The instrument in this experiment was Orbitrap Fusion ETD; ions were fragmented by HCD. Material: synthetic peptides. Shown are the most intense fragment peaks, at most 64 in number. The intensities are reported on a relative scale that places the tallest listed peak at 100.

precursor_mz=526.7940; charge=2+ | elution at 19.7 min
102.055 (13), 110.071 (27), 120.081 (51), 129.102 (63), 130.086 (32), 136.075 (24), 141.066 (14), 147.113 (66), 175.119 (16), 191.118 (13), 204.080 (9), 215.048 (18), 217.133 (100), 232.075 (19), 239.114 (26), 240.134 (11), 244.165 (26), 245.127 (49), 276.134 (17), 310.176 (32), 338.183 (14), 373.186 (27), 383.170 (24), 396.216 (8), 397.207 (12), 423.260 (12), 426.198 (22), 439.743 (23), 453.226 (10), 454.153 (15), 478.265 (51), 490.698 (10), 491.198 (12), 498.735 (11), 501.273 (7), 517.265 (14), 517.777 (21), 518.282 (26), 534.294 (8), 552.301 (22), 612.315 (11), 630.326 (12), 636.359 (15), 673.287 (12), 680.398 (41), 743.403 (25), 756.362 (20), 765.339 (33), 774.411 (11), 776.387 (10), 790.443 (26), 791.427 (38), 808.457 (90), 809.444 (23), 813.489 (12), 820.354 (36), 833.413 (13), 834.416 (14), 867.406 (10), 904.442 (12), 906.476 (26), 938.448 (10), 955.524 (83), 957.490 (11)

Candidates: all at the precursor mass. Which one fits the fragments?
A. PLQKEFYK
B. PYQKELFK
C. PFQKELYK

The answer is C, PFQKELYK. Counting the matched b and y ions gives 6 for A, 5 for B and 13 for C.

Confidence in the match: 0.99
Assigned peaks: 102.06: imm E | 120.08: imm F | 129.10: y1-H2O | 130.09: y1-NH3 | 136.08: imm Y | 147.11: y1 | 217.13: a2 | 245.13: b2 | 276.13: FQ internal | 310.18: y2 | 373.19: b3 | 396.22: y6-NH3++ | 423.26: y3 | 478.27: y7++ | 518.28: precursor-NH3++ | 534.29: y4-H2O | 552.30: y4 | 612.32: b5-H2O | 630.33: b5 | 680.40: y5 | 743.40: b6 | 790.44: y6-H2O | 791.43: y6-NH3 | 808.46: y6 | 906.48: b7 | 955.52: y7